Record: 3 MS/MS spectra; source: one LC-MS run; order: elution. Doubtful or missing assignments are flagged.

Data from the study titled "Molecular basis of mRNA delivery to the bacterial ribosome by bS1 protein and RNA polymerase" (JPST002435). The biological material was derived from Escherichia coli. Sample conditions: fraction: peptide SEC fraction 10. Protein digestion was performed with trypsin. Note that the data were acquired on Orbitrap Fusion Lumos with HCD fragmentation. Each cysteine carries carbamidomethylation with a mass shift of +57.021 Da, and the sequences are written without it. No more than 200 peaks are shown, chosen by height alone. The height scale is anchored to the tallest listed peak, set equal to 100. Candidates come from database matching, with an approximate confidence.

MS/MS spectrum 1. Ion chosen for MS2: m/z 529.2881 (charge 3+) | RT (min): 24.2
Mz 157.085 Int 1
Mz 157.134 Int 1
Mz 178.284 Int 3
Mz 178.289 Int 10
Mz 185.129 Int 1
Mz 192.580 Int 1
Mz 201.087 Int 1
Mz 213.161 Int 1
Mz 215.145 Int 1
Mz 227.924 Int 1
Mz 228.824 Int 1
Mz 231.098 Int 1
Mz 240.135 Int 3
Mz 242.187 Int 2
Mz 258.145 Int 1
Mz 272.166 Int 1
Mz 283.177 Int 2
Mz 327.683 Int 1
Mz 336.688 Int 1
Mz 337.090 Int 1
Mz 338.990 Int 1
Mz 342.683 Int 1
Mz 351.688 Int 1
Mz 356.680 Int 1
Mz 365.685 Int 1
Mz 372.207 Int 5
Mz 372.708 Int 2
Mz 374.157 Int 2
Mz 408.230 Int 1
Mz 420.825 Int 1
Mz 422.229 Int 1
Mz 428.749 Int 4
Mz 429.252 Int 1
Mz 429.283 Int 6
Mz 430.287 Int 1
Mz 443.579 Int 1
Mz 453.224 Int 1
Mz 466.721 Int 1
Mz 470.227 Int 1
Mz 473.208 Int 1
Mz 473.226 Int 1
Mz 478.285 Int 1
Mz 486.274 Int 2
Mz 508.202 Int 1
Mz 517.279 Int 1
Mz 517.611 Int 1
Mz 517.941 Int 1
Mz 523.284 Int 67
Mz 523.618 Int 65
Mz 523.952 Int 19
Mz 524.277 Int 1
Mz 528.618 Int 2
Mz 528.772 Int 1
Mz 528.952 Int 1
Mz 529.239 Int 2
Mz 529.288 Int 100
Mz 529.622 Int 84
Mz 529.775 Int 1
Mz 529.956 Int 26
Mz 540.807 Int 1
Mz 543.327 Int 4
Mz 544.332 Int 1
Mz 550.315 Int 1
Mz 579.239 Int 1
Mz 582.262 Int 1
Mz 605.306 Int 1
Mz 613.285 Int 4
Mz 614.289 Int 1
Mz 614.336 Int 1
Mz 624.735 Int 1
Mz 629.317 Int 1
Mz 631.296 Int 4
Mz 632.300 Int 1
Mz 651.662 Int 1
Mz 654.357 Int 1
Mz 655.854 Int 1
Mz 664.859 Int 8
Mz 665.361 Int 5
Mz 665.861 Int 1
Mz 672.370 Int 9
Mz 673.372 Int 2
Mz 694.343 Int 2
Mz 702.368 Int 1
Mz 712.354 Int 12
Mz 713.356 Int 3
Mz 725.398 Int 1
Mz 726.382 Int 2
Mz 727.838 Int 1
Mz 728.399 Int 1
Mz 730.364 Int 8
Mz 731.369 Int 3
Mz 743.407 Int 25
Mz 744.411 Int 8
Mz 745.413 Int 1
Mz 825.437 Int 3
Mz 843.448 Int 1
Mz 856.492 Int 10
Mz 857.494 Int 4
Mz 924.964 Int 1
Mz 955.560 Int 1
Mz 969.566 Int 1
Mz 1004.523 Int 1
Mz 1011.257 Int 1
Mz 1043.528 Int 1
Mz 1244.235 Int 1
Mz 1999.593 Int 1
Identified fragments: [(529.288, "p+++"), (529.622, "p+++ isotope"), (523.284, "p-H2O+++"), (523.618, "p-H2O+++ isotope"), (529.956, "p+++ 2nd isotope"), (743.407, "y7"), (523.952, "p-H2O+++ 2nd isotope"), (712.354, "b6-H2O"), (856.492, "y8"), (672.370, "y6"), (730.364, "b6"), (744.411, "y7 isotope"), (664.859, "y12++"), (429.283, "y4"), (665.361, "y12++ isotope"), (372.207, "y7++"), (428.749, "y8++"), (543.327, "y5"), (857.494, "y8 isotope"), (613.285, "b5-H2O"), (631.296, "b5"), (240.135, "b2-H2O"), (825.437, "b7-H2O"), (713.356, "b6-H2O isotope"), (731.369, "b6 isotope"), (486.274, "y13+++"), (283.177, "int(PGK)"), (374.157, "int(TEE(me))"), (726.382, "y7-NH3"), (372.708, "y7++ isotope"), (673.372, "y6 isotope"), (478.285, "y9++"), (327.683, "y6-H2O++"), (430.287, "y4 isotope"), (654.357, "y6-H2O"), (356.680, "b6-H2O++"), (272.166, "y5++"), (1043.528, "b9"), (843.448, "b7"), (665.861, "y12++ 2nd isotope"), (473.226, "int(TEE(me)V)"), (745.413, "y7 2nd isotope"), (632.300, "b5 isotope"), (725.398, "y7-H2O"), (470.227, "b4-H2O"), (201.087, "int(AE)"), (955.560, "y9"), (422.229, "b7++"), (336.688, "y6++"), (365.685, "b6++"), (544.332, "y5 isotope"), (614.289, "b5-H2O isotope"), (231.098, "int(TE)"), (702.368, "a6"), (185.129, "int(IA)"), (614.336, "y11++"), (215.145, "y4++"), (655.854, "y12-H2O++"), (429.252, "y8++ isotope"), (258.145, "b2"), (213.161, "int(VI)"), (540.807, "y10-H2O++"), (157.134, "int(IA-CO)")]
Best hit: EKTEE(me)VIAENPGKK (prob. 0.85) or EKTE(me)EVIAENPGKK (prob. 0.05)
PTMs: methylation on E5 | Mass error: +4.1 ppm

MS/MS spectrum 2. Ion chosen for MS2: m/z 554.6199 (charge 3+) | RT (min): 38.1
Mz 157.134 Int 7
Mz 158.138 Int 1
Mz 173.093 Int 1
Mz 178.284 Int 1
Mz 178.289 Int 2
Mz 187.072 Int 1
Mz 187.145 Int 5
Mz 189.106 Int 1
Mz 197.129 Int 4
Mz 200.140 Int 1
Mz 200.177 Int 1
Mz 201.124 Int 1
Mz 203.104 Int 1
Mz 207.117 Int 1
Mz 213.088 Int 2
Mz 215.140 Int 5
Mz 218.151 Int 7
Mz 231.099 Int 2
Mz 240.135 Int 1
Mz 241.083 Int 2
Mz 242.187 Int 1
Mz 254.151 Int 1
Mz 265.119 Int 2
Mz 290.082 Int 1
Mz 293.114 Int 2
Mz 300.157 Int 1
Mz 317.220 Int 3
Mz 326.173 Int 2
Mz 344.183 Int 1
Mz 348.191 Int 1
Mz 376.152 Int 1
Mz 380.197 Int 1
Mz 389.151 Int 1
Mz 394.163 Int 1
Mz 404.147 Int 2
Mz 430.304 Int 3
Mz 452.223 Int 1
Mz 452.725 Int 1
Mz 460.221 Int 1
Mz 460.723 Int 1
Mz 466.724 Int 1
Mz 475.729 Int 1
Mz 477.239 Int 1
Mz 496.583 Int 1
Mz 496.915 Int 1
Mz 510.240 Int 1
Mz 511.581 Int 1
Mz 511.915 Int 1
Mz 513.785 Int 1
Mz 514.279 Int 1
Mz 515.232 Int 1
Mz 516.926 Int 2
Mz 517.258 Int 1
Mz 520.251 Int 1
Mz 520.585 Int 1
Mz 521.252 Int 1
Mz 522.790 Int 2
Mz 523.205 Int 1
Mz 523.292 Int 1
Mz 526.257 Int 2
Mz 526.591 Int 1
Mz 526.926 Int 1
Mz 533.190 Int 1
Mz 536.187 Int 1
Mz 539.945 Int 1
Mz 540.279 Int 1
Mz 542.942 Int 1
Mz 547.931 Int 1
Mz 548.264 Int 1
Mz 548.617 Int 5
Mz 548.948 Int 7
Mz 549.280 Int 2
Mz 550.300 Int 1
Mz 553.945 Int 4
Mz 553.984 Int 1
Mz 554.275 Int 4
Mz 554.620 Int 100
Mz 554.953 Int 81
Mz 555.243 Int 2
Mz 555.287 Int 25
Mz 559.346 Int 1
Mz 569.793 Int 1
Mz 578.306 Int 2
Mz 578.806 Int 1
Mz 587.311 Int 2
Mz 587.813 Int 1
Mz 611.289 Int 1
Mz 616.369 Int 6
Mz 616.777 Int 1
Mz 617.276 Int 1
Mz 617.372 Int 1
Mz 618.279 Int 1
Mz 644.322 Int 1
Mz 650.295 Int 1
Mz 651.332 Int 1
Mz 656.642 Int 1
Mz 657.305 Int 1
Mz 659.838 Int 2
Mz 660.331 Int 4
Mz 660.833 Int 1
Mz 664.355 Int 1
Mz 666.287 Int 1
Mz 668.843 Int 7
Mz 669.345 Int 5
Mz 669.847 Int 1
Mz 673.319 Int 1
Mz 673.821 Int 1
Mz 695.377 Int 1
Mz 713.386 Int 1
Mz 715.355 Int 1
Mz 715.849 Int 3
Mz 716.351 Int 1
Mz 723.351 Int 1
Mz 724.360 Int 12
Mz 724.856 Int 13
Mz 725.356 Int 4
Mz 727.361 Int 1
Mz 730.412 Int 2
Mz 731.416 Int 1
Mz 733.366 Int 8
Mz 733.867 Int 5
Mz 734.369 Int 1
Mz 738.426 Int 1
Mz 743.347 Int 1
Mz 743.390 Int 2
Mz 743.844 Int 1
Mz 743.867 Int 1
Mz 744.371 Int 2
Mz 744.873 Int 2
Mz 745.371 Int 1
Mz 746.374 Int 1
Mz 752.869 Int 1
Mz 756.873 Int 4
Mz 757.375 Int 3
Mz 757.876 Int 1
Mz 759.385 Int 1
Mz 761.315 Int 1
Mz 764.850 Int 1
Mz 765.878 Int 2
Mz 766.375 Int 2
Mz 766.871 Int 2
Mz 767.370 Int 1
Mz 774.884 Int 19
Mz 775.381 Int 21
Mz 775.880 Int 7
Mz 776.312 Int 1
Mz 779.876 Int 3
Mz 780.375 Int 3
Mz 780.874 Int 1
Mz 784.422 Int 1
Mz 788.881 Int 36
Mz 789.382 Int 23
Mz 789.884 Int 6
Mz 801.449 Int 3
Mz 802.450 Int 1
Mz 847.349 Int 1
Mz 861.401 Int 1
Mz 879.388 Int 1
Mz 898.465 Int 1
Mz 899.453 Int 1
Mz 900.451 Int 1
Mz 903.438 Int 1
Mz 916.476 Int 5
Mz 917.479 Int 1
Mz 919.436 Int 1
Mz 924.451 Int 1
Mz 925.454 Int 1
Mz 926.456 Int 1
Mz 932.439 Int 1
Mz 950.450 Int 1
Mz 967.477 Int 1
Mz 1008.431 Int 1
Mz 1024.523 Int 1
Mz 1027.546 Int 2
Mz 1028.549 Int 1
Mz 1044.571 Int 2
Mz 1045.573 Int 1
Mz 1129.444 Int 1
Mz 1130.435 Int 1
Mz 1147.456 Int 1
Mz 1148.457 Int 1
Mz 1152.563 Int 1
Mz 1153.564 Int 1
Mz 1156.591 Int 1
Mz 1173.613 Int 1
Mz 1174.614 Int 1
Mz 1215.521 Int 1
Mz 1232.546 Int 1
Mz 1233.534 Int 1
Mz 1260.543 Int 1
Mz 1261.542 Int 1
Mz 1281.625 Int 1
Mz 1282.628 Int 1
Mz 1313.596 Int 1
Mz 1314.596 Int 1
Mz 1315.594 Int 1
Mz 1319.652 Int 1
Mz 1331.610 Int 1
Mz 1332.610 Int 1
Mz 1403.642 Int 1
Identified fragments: [(554.620, "p+++"), (554.953, "p+++ isotope"), (555.287, "p+++ 2nd isotope"), (775.381, "y14++ isotope"), (774.884, "y14++"), (724.856, "y13++ isotope"), (724.360, "y13++"), (668.843, "y12++"), (775.880, "y14++ 2nd isotope"), (548.948, "p-NH3+++"), (218.151, "y2"), (616.369, "y6"), (215.140, "b2"), (548.617, "p-H2O+++"), (187.145, "a2"), (916.476, "y9"), (669.345, "y12++ isotope"), (197.129, "b2-H2O"), (725.356, "y13++ 2nd isotope"), (660.331, "y12-NH3++"), (430.304, "y4"), (715.849, "y13-NH3++"), (317.220, "y3"), (801.449, "y8"), (730.412, "y7"), (549.280, "p-NH3+++ isotope"), (1027.546, "y10-NH3"), (587.311, "y11++"), (326.173, "b3"), (765.878, "y14-H2O++"), (659.838, "y12-H2O++"), (766.375, "y14-H2O++ isotope"), (766.871, "y14-H2O++ 2nd isotope"), (522.790, "y10++"), (213.088, "int(TE(-h2o))"), (1044.571, "y10"), (516.926, "y14+++"), (404.147, "int(E(-h2o)YE)"), (293.114, "int(YE)"), (578.306, "y11-H2O++"), (265.119, "int(YE-CO)"), (917.479, "y9 isotope"), (200.140, "y2-H2O"), (715.355, "y13-H2O++"), (617.372, "y6 isotope"), (559.346, "y5"), (1156.591, "y11-NH3"), (899.453, "y9-NH3"), (616.777, "b11++"), (517.258, "y14+++ isotope"), (898.465, "y9-H2O"), (660.833, "y12-NH3++ isotope"), (1232.546, "b11"), (523.292, "y10++ isotope"), (802.450, "y8 isotope"), (713.386, "y7-NH3"), (1045.573, "y10 isotope"), (1173.613, "y11"), (1028.549, "y10-NH3 isotope"), (578.806, "y11-H2O++ isotope"), (673.821, "b12++ isotope"), (767.370, "y14-H2O++ 3rd isotope"), (514.279, "y10-NH3++"), (716.351, "y13-NH3++ isotope"), (587.813, "y11++ isotope"), (187.072, "int(DA)"), (376.152, "int(TE(-h2o)Y)"), (617.276, "b11++ isotope"), (466.724, "b8++"), (669.847, "y12++ 2nd isotope"), (1174.614, "y11 isotope"), (300.157, "int(GEL)"), (1215.521, "b11-NH3"), (932.439, "b8"), (513.785, "y10-H2O++"), (861.401, "b7"), (731.416, "y7 isotope"), (784.422, "y8-NH3"), (201.124, "y2-NH3"), (900.451, "y9-NH3 isotope"), (1319.652, "y12-NH3"), (673.319, "b12++"), (515.232, "b9-NH3++")]
Best hit: ITE(-h2o)YEKDANGELVAK (prob. 0.70) or IT(-h2o)EYEKDANGELVAK (prob. 0.15) or ITEYE(-h2o)KDANGELVAK (prob. 0.05)

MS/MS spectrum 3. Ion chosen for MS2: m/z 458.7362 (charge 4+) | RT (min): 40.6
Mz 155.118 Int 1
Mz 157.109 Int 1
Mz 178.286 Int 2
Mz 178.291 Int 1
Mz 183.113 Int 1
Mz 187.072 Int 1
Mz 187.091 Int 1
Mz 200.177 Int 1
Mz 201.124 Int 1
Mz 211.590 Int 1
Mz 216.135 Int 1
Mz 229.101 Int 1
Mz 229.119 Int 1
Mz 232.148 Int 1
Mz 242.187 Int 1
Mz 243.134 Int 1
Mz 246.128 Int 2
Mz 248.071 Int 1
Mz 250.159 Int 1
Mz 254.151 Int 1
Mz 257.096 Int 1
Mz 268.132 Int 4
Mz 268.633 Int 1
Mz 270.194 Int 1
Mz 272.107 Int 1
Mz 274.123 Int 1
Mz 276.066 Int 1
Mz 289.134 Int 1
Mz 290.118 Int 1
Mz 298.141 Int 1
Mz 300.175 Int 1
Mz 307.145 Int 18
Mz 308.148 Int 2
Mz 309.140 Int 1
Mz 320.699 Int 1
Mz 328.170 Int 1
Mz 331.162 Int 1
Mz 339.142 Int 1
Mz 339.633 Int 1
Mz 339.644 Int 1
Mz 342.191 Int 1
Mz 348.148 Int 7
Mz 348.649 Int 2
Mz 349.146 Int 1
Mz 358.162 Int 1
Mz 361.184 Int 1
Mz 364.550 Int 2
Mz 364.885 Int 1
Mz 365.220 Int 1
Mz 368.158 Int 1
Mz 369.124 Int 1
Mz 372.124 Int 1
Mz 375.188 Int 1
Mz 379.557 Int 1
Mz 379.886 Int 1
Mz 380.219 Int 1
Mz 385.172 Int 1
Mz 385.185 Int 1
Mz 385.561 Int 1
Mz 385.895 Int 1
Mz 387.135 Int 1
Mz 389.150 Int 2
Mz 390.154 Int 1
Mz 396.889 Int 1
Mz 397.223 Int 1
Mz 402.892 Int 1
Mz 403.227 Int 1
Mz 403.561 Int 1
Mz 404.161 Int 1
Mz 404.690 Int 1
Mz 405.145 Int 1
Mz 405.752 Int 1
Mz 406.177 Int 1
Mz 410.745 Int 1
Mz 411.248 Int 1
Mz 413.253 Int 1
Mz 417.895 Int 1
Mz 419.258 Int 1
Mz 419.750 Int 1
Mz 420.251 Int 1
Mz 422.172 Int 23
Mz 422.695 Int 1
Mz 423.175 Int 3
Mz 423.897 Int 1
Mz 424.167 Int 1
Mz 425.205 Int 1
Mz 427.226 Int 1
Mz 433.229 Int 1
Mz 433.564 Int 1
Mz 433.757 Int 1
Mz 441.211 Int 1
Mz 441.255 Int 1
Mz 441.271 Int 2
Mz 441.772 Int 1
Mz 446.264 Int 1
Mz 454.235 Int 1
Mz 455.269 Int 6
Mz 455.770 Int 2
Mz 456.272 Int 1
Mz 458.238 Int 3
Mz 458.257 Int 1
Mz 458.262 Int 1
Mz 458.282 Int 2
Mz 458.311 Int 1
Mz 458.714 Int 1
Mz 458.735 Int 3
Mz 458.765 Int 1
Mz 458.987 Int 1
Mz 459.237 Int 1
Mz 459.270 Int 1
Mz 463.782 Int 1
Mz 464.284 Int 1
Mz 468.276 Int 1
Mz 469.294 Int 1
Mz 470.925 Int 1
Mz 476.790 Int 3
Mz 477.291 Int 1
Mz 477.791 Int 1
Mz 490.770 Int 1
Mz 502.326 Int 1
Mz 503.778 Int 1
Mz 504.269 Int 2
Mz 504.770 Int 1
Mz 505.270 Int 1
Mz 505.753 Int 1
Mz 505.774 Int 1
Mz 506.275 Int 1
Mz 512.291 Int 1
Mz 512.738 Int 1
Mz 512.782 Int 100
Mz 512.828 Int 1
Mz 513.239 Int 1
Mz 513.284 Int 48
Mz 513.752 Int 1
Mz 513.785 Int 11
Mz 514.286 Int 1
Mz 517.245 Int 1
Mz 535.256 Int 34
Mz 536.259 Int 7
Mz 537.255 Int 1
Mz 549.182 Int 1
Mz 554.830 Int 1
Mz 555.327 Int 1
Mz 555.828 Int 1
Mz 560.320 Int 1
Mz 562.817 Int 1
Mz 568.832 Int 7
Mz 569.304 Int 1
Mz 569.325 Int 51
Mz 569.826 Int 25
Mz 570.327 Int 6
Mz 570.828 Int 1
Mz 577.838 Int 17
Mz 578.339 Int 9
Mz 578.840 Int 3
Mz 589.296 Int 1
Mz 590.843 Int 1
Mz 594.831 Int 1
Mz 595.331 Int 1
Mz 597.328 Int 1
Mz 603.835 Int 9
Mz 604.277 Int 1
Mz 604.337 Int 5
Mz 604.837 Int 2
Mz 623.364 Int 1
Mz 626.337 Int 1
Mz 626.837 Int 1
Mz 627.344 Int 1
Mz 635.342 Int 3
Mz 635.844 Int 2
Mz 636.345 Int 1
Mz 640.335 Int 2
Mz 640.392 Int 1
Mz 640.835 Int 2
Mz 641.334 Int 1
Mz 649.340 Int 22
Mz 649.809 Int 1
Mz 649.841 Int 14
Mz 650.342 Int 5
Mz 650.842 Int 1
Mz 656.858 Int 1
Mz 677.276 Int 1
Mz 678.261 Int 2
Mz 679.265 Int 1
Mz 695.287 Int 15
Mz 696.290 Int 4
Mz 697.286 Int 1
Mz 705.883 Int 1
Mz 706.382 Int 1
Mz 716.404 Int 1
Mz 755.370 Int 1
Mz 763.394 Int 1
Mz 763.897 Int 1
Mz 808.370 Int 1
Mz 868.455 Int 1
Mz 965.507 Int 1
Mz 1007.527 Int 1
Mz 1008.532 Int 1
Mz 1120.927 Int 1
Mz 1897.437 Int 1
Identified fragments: [(512.782, "b9++"), (569.325, "b10++"), (513.284, "b9++ isotope"), (535.256, "y4"), (569.826, "b10++ isotope"), (422.172, "y3"), (649.340, "b11++"), (307.145, "y2"), (695.287, "y5"), (649.841, "b11++ isotope"), (513.785, "b9++ 2nd isotope"), (536.259, "y4 isotope"), (348.148, "y5++"), (570.327, "b10++ 2nd isotope"), (455.269, "b8++"), (650.342, "b11++ 2nd isotope"), (696.290, "y5 isotope"), (268.132, "y4++"), (423.175, "y3 isotope"), (458.735, "p++++"), (504.269, "b9-NH3++"), (455.770, "b8++ isotope"), (389.150, "int(DLC)"), (308.148, "y2 isotope"), (640.835, "b11-H2O++ isotope"), (678.261, "y5-NH3"), (640.335, "b11-H2O++"), (246.128, "int(LC-CO)"), (348.649, "y5++ isotope"), (289.134, "y2-H2O"), (419.750, "b7++"), (290.118, "y2-NH3"), (433.229, "b11+++"), (404.690, "y6++"), (320.699, "b5++"), (517.245, "y4-H2O"), (410.745, "b7-H2O++"), (404.161, "y3-H2O"), (229.119, "int(DL)"), (456.272, "b8++ 2nd isotope"), (504.770, "b9-NH3++ isotope"), (276.066, "int(DC)"), (379.886, "b10+++"), (405.145, "y3-NH3"), (339.142, "y5-H2O++"), (201.124, "int(DL-CO)"), (570.828, "b10++ 3rd isotope"), (420.251, "b7++ isotope"), (274.123, "int(LC)"), (433.564, "b11+++ isotope"), (342.191, "b9+++"), (641.334, "b11-H2O++ 2nd isotope"), (339.644, "y5-H2O++ isotope"), (560.320, "b10-H2O++"), (679.265, "y5-NH3 isotope"), (705.883, "b12++"), (623.364, "b5-NH3"), (211.590, "y3++"), (503.778, "b9-H2O++"), (706.382, "b12++ isotope"), (763.897, "b13++ isotope"), (677.276, "y5-H2O"), (454.235, "p-H2O++++"), (385.172, "int(PTAD)"), (505.270, "b9-NH3++ 2nd isotope"), (650.842, "b11++ 3rd isotope"), (514.286, "b9++ 3rd isotope"), (339.633, "y5-NH3++"), (549.182, "int(CIDC)"), (458.987, "p++++ isotope"), (248.071, "int(DC-CO)"), (380.219, "b10+++ isotope"), (763.394, "b13++"), (808.370, "y6"), (1007.527, "b9-NH3"), (268.633, "y4++ isotope"), (187.072, "int(AD)"), (640.392, "b5"), (446.264, "b8-H2O++"), (270.194, "b2"), (390.154, "int(DLC) isotope"), (470.925, "b12+++"), (411.248, "b7-H2O++ isotope"), (1008.532, "b9-NH3 isotope"), (413.253, "b3")]
Best hit: RLE(me)ARPTADLCIDCK (prob. 0.45) or RLEAR(me)PTADLCIDCK (prob. 0.20) or R(me)LEARPTADLCIDCK (prob. 0.20)